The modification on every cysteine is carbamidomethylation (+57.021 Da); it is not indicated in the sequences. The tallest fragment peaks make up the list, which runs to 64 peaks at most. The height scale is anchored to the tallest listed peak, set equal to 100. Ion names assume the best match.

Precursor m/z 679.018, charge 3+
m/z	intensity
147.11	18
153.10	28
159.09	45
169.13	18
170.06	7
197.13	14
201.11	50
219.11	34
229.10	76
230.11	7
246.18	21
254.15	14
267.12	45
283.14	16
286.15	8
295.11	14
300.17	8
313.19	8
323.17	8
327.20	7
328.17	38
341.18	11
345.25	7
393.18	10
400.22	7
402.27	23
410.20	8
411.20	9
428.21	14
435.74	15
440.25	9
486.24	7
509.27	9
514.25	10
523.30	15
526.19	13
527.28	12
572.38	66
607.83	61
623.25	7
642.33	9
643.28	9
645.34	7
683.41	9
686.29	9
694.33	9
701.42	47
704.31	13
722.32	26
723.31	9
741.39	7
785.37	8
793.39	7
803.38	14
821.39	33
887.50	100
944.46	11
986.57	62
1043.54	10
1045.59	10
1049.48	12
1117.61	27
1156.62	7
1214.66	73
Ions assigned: y1 (147.11), Imm-W (159.09), internal PV-CO (169.13), internal PV (197.13), internal PM-CO (201.11), internal PM (229.10), y2 (246.18), internal GPV (254.15), a2 (267.12), internal VW (286.15), b2 (295.11), internal GLGV (327.20), internal VPM (328.17), internal SGPV (341.18), y3 (345.25), y4 (402.27), y8-NH3²⁺ (435.74), internal PMVW (514.25), b5 (526.19), y6 (572.38), y11²⁺ (607.83), b6 (623.25), y7-H2O (683.41), a7 (694.33), y7 (701.42), b7-H2O (704.31), b7 (722.32), a8 (793.39), b8-H2O (803.38), b8 (821.39), y8 (887.50), y9 (986.57), b10 (1049.48), y10 (1117.61), y11 (1214.66)
Best hit: YMSSGPVVPMVWEGLGVVK 99%
Modified residues: none
Molecular formula: C94H147N21O25S2
Theoretical neutral mass: 2034.0318 Da
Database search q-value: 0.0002
Taxon: Psylliodes chrysocephalus
Precursor neutral mass: 2034.032 Da
Order not fixed by the main ion series: Y1-M2, S3-G5, G14-L15

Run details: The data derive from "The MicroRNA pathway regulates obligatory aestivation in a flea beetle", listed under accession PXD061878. Sample origin: Psylliodes chrysocephalus. Peptides were generated by digestion with trypsin. Fragment spectra were generated by HCD and measured on Q Exactive.